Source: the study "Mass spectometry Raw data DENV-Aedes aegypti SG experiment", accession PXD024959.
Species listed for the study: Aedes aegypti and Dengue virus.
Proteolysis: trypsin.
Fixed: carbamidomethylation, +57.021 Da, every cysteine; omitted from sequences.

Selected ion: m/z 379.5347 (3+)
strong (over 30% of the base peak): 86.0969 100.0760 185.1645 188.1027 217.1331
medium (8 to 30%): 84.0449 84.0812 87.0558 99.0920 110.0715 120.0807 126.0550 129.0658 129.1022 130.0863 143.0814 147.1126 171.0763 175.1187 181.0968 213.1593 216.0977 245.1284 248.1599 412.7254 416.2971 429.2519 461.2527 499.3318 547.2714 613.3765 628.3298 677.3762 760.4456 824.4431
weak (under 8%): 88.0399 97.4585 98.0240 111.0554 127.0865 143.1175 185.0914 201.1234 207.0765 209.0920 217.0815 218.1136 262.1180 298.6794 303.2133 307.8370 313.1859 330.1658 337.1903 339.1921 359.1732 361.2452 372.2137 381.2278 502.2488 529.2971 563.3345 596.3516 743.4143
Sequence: NTPFNM(+15.99)LKR
Confidence in the match: near certain
Chemical formula: C49H81N15O14S | Monoisotopic mass: 1135.5808 Da | Precursor error: +1.3 ppm | Backbone bonds with an ion: 7 of 8 | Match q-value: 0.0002
Marked peaks:
* 86.0969 = immonium L/I
* 188.1027 = a2
* 175.1187 = y1
* 613.3765 = y5-CH4SO
* 760.4456 = y6-CH4SO
* 120.0807 = immonium F
* 84.0812 = immonium K-NH3
* 87.0558 = a1
* 677.3762 = y5
* 461.2527 = y7++
* 412.7254 = y6++
* 429.2519 = y7-CH4SO++
* 824.4431 = y6
* 216.0977 = b2
* 499.3318 = y4-CH4SO
* 416.2971 = y3
* 303.2133 = y2
* 339.1921 = y5++
* 307.8370 = y7+++
* 563.3345 = y4
* 359.1732 = PFN internal